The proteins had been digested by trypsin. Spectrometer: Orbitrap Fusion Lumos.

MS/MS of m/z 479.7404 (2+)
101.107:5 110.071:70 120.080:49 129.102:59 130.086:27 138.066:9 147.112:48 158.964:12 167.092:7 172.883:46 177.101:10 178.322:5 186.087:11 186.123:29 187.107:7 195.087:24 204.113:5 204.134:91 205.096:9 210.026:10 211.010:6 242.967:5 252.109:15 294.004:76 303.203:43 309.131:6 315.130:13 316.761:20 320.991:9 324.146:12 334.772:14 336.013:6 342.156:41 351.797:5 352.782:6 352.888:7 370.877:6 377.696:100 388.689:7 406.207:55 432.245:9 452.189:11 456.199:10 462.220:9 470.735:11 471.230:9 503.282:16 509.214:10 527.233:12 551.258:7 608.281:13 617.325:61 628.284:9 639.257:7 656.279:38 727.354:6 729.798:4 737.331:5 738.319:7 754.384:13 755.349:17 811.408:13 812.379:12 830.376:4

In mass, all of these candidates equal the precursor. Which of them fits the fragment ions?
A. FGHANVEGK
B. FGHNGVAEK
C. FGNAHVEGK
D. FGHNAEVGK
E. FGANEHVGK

D.

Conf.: 0.99
Fragment matches: imm(K) (101.107), imm(H) (110.071), imm(F) (120.080), y1-H2O (129.102), y1-NH3 (130.086), y1 (147.112), int GH-CO (167.092), a2 (177.101), int NA (186.087), y2-H2O (186.123), y2-NH3 (187.107), int GH (195.087), y2 (204.134), b2 (205.096), int HN (252.109), y3 (303.203), int GHN (309.131), int NAE (315.130), b3-H2O (324.146), b3 (342.156), y7 2+ (377.696), y8 2+ (406.207), y4 (432.245), int HNAE (452.189), b4 (456.199), prec-H2O 2+ (470.735), prec-NH3 2+ (471.230), y5 (503.282), b5 (527.233), y6 (617.325), a6 (628.284), b6-NH3 (639.257), b6 (656.279), a7 (727.354), b7-H2O (737.331), b7-NH3 (738.319), y7 (754.384), b7 (755.349), y8 (811.408)